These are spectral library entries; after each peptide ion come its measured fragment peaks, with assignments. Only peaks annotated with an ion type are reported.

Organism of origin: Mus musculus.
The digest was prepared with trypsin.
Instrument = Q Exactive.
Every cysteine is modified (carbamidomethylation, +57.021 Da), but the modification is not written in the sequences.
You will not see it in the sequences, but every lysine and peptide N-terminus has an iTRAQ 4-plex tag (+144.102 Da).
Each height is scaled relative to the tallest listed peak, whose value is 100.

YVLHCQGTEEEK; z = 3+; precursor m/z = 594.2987
• 110.0710, 79 imm H
• 133.0430, 35 imm C(cam)
• 136.0760, 43 imm Y
• 145.1080, 69 intact tag
• 291.2150, 100 y(1)
• 308.1730, 23 b(1)
• 329.1960, 25 b(4)^2+
• 402.2470, 19 y(2)-18
• 407.2410, 59 b(2)
• 420.2570, 34 y(2)
• 520.3250, 98 b(3)
• 549.3010, 28 y(3)
• 629.3900, 20 a(4)
• 657.3840, 21 b(4)
• 678.3440, 22 y(4)
• 779.3900, 18 y(5)
• 836.4120, 45 y(6)
Posterior probability: 99%

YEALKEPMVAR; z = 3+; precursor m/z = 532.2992
• 136.0760, 19 imm Y
• 145.1090, 42 intact tag
• 158.0920, 15 y(1)-17
• 175.1190, 66 y(1)
• 229.1010, 10 internal PM
• 229.1290, 11 y(2)-17
• 246.1560, 30 y(2)
• 280.1780, 6 a(1)
• 308.1730, 11 b(1)
• 328.1700, 7 internal PMV
• 345.2250, 14 y(3)
• 402.2460, 11 internal KE
• 437.2150, 12 b(2)
• 447.2710, 31 b(5)^2+
• 476.2660, 7 y(4)
• 487.7830, 16 y(7)^2+
• 508.2530, 26 b(3)
• 511.7920, 47 b(6)^2+
• 544.3240, 17 y(8)^2+
• 556.2910, 8 y(5)-17
• 560.3190, 29 b(7)^2+
• 573.3180, 100 y(5)
• 579.8430, 40 y(9)^2+
• 586.3690, 13 internal EALK
• 621.3370, 9 b(4)
• 625.8390, 23 b(8)^2+
• 635.3590, 14 y(10)-18^2+
• 644.3650, 33 y(10)^2+
• 702.3650, 31 y(6)
• 974.5590, 13 y(7)
Posterior probability: 99%

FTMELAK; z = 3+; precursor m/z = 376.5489
• 102.0550, 14 imm E
• 104.0530, 9 imm M
• 120.0810, 32 imm F
• 145.1080, 25 intact tag
• 264.1820, 7 a(1)
• 291.2150, 90 y(1)
• 292.1780, 24 b(1)
• 362.2520, 100 y(2)
• 365.2300, 3 a(2)
• 393.2250, 41 b(2)
• 475.3360, 13 y(3)
• 496.2710, 13 a(3)
• 506.2550, 5 b(3)-18
• 524.2660, 14 b(3)
• 586.3690, 4 y(4)-18
• 625.3140, 4 a(4)
• 653.3090, 14 b(4)
Posterior probability: 99%

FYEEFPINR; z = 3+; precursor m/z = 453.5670
• 102.0550, 10 imm E
• 120.0810, 100 imm F
• 136.0760, 9 imm Y
• 145.1090, 26 intact tag
• 158.0920, 8 y(1)-17
• 175.1190, 33 y(1)
• 183.1490, 17 internal PI-28
• 211.1440, 5 internal PI
• 250.1530, 20 y(4)^2+
• 264.1830, 5 a(1)
• 272.1350, 16 y(2)-17
• 289.1610, 15 y(2)
• 292.1770, 21 b(1)
• 402.2460, 35 y(3)
• 455.2420, 9 b(2)
• 482.2720, 7 y(4)-17
• 499.2990, 81 y(4)
• 556.2870, 8 a(3)
• 584.2840, 29 b(3)
• 646.3650, 4 y(5)
• 685.3310, 7 a(4)
• 713.3270, 21 b(4)
Posterior probability: 99%

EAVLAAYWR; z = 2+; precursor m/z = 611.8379
• 136.0760, 43 imm Y
• 145.1080, 52 intact tag
• 158.0920, 14 y(1)-17
• 159.0920, 52 imm W
• 175.1190, 81 y(1)
• 246.1570, 40 a(1)
• 256.1660, 8 internal LAA
• 274.1520, 51 b(1)
• 284.1960, 11 internal AVL
• 317.1940, 10 a(2)
• 344.1710, 32 y(2)-17
• 345.1890, 57 b(2)
• 350.1490, 10 internal YW
• 355.2340, 10 internal AVLA
• 361.1980, 12 y(2)
• 416.2620, 37 a(3)
• 444.2580, 65 b(3)
• 507.2350, 17 y(3)-17
• 524.2630, 8 y(3)
• 557.3410, 32 b(4)
• 595.2980, 22 y(4)
• 602.8310, 7 precursor-18^2+
• 628.3790, 40 b(5)
• 666.3360, 48 y(5)
• 699.4170, 34 b(6)
• 779.4200, 83 y(6)
• 878.4880, 39 y(7)
• 949.5250, 100 y(8)
Posterior probability: 99%